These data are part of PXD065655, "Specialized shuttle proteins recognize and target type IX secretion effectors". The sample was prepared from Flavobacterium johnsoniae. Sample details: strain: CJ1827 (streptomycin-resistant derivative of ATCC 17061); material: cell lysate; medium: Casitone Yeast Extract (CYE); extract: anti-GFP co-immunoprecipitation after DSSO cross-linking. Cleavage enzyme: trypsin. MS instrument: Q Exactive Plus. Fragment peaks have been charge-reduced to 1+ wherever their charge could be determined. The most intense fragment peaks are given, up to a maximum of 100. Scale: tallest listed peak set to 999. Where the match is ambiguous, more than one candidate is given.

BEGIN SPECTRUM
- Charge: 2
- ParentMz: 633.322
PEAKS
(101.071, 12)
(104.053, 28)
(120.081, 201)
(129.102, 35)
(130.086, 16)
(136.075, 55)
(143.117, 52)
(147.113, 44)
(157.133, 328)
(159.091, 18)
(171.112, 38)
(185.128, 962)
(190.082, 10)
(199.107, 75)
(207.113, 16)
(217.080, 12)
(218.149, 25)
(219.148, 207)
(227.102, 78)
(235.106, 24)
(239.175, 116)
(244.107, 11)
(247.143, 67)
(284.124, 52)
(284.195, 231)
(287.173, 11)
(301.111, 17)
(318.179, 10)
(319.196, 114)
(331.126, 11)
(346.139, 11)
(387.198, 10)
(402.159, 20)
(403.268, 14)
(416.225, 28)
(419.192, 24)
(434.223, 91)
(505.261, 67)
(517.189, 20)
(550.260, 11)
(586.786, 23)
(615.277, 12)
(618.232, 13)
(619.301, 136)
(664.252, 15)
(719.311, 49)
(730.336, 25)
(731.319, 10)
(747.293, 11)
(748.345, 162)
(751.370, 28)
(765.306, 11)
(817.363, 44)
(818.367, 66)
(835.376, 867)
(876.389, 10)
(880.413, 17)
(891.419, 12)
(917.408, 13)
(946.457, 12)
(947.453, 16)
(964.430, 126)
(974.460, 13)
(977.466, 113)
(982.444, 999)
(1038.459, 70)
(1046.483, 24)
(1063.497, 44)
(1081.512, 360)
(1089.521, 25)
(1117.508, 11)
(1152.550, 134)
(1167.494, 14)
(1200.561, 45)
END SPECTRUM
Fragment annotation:
982.444	y9
185.128	b2
835.376	y8
1081.512	y10
157.133	a2
284.195	b3
219.148	internal VF-CO
120.081	imm F
748.345	y7
619.301	y6
1152.550	y11
964.430	y9-H2O
319.196	y3
434.223	y4
505.261	y5
247.143	internal VF
143.117	internal AV-CO
817.363	y8-H2O
1063.497	y10-H2O
147.113	y1
171.112	internal AV
129.102	y1-H2O
218.149	y2
730.336	y7-H2O
235.106	internal FS
402.159	internal SENA
301.111	internal NAD
947.453	b9
207.113	internal FS-CO
130.086	y1-NH3
217.080	internal SE
331.126	internal SEN
318.179	internal AVF
731.319	y7-NH3
Potential peptides: {"IAVFSENADTAK": "99%"}
Modified residues: none; Elemental formula: C55H88N14O20; Explained intensity: 82%; Bonds covered: 11 of 11; Order not fixed by the main ion series: none